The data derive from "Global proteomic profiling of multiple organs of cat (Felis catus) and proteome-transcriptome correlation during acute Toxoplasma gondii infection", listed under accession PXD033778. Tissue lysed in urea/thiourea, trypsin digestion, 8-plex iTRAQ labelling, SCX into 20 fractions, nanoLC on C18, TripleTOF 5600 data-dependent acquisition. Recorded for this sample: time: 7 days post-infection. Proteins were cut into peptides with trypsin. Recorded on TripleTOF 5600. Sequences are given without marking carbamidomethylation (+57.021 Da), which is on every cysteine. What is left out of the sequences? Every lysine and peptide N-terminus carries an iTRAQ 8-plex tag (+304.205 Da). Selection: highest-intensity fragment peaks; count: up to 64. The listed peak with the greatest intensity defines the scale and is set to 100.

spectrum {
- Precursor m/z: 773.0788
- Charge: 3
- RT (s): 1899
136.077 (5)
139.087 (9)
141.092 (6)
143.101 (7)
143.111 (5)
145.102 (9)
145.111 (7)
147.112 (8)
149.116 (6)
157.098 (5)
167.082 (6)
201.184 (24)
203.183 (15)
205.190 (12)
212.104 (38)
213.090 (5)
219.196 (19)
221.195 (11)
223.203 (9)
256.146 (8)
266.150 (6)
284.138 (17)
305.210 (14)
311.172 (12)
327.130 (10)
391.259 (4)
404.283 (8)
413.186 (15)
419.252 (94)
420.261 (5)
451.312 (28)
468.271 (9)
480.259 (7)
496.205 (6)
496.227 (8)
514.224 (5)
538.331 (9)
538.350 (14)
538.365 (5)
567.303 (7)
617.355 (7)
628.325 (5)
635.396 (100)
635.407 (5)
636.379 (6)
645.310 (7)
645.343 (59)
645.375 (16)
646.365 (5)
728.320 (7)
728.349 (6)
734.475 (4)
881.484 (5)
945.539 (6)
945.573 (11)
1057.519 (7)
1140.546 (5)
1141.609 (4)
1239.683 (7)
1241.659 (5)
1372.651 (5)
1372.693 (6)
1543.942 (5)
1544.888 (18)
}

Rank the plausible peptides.
1. NPEPWETVDPNVPSK, almost certain

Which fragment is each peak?
y(1) = 451.312; y(2) = 538.350; y(3) = 635.407; y(4) = 734.475; y(6) = 945.573; b(1) = 419.252; b(3) = 645.343; b(6) = 1057.519; b(9) = 1372.651; y(10)-17 = 1372.693; b(3)-17 = 628.325; b(7)-18 = 1140.546; a(1) = 391.259; a(3) = 617.355; int. PNV = 311.172; int. DPN = 327.130; int. PWET = 514.224; int. PWETVD = 728.320; intact tag = 305.210

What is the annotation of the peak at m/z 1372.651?
The ion at m/z 1372.651 is b(9), corresponding to the first 9 residues (NPEPWETVD), charge 1+.